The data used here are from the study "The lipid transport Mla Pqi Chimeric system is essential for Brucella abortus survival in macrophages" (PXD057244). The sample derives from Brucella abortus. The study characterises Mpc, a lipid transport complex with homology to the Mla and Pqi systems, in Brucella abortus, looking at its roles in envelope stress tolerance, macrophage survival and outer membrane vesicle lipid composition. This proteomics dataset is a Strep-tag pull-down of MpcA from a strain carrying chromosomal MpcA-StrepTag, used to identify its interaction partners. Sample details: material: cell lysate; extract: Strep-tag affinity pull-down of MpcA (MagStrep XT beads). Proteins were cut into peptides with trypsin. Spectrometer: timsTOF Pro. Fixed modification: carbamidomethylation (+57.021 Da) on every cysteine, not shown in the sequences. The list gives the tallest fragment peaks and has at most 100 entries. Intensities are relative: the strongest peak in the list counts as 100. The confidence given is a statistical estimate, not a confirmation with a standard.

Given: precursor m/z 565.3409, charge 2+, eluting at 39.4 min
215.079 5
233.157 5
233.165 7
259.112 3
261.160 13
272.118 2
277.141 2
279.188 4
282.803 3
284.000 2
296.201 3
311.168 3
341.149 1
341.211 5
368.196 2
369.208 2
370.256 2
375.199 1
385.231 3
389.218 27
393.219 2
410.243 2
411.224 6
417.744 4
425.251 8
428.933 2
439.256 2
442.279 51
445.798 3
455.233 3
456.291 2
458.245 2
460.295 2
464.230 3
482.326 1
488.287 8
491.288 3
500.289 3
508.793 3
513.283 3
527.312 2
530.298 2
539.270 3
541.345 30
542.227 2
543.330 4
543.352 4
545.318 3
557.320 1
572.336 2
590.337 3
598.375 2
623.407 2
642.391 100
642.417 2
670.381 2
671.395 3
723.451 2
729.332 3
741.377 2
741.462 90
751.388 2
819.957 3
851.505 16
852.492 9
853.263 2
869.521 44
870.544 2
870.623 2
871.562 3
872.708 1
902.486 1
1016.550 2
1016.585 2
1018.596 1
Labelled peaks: a2 at 233.165, b2 at 261.160, b3 at 389.218, y4-NH3 at 425.251, y4 at 442.279, a4 at 460.295, b4 at 488.287, y9-NH3++ at 500.289, y9++ at 508.793, y5 at 541.345, y6 at 642.391, y7-H2O at 723.451, y7 at 741.462, y8-H2O at 851.505, y8-NH3 at 852.492, y8 at 869.521, y9 at 1016.585
Peptide call: IFQVTVPIGR
ID confidence: 99%
Alternative assignments: -
Calculated monoisotopic mass: 1128.6655 Da | Precursor error: +1.5 ppm | Intensity explained: 74% | Protein's organism: Brucella abortus | Order not fixed by the main ion series: P7-R10